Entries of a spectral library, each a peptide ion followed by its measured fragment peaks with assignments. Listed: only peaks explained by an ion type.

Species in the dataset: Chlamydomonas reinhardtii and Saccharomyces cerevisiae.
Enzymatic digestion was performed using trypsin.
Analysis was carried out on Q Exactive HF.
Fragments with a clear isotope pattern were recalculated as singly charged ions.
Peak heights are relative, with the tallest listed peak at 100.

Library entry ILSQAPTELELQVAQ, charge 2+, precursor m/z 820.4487
x:130.050, i:41, ann:y1-NH3
x:143.118, i:10, ann:int VA-CO
x:147.077, i:100, ann:y1
x:171.113, i:12, ann:int VA
x:173.128, i:11, ann:int LS-CO
x:199.180, i:22, ann:a2
x:200.103, i:8, ann:y2-H2O
x:201.088, i:25, ann:y2-NH3
x:201.123, i:15, ann:int LS
x:216.098, i:10, ann:int SQ
x:218.114, i:83, ann:y2
x:225.125, i:7, ann:int EL-H2O
x:227.176, i:20, ann:b2
x:228.135, i:11, ann:int QV
x:242.150, i:32, ann:int LQ
x:243.132, i:13, ann:int EL
x:287.135, i:12, ann:int SQA
x:299.173, i:8, ann:y3-H2O
x:317.182, i:14, ann:y3
x:328.150, i:11, ann:int PTE
x:329.183, i:7, ann:int LSQ
x:341.219, i:6, ann:int LQV
x:371.193, i:9, ann:int ELQ
x:400.220, i:23, ann:int LSQA
x:441.235, i:16, ann:int PTEL
x:495.289, i:7, ann:b5-H2O
x:513.305, i:26, ann:b5
x:570.277, i:38, ann:int PTELE
x:683.362, i:27, ann:int PTELEL
x:822.435, i:8, ann:b8-H2O
x:840.447, i:26, ann:b8
x:953.527, i:19, ann:b9
x:1064.560, i:18, ann:b10-H2O
x:1082.571, i:50, ann:b10
x:1195.667, i:8, ann:b11
ID confidence: 99%

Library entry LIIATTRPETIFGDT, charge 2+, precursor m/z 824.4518
x:120.066, i:20, ann:y1
x:120.081, i:85, ann:imm(F)
x:157.135, i:11, ann:int IA-CO
x:185.094, i:12, ann:int TT-H2O
x:185.130, i:10, ann:int IA
x:187.146, i:9, ann:int TI-CO
x:199.181, i:100, ann:a2
x:203.104, i:12, ann:int TT
x:215.140, i:12, ann:int TI
x:217.082, i:23, ann:y2-H2O
x:227.176, i:89, ann:b2
x:274.103, i:24, ann:y3-H2O
x:320.124, i:28, ann:int FGD
x:340.260, i:12, ann:b3
x:421.173, i:12, ann:y4-H2O
x:439.182, i:19, ann:y4
x:769.497, i:24, ann:b7
x:1096.635, i:19, ann:b10
x:1118.547, i:16, ann:y10-H2O
x:1136.551, i:13, ann:y10
x:1209.722, i:35, ann:b11
x:1237.606, i:36, ann:y11
x:1308.646, i:55, ann:y12
x:1356.788, i:15, ann:b12
x:1413.816, i:8, ann:b13
x:1421.735, i:30, ann:y13
ID confidence: 99%